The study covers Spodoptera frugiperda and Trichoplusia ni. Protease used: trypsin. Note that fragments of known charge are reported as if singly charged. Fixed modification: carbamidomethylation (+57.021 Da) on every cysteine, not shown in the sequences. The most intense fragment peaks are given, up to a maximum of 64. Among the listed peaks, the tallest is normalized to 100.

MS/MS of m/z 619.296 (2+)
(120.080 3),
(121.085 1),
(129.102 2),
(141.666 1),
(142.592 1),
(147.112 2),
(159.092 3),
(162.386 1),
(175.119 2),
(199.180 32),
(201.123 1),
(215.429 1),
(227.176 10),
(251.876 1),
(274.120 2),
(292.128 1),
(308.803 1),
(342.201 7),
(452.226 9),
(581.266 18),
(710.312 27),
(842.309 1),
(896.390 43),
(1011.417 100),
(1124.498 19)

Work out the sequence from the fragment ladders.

The precursor's neutral mass is 1236.577 Da, given m/z 619.296 and charge 2+.

y series, C-terminal residue first, counted from water plus a proton (19.018):
y1 175.119: +156.101 = R
y 452.226: +277.107 = a gap (could be N + Y, in either order)
y 581.266: +129.040 = E
y 710.312: +129.046 = E
y 896.390: +186.078 = W
y 1011.417: +115.027 = D
y 1124.498: +113.081 = L/I
Subtract the last y ion from the whole peptide (MH+): 113.09 = L/I

b ladder, starting at 1.007 for a proton, read from the N-terminus:
b2 227.176: +226.169 = maybe L/I + L/I
b3 342.201: +115.025 = D

Reading, N- to C-terminus: LLDWEE{277.107}R (unresolved stretches are given as masses). Any L could be I.

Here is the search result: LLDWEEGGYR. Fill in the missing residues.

- GGY: calculated 277.106, observed 277.107
Whole peptide: calculated 1236.578 Da, measured 1236.577.

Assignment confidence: almost certain, 99%
Fragment annotation:
1011.417  y8
896.390  y7
199.180  a2
710.312  y6
1124.498  y9
581.266  y5
227.176  b2
452.226  y4
342.201  b3
159.092  immonium W
175.119  y1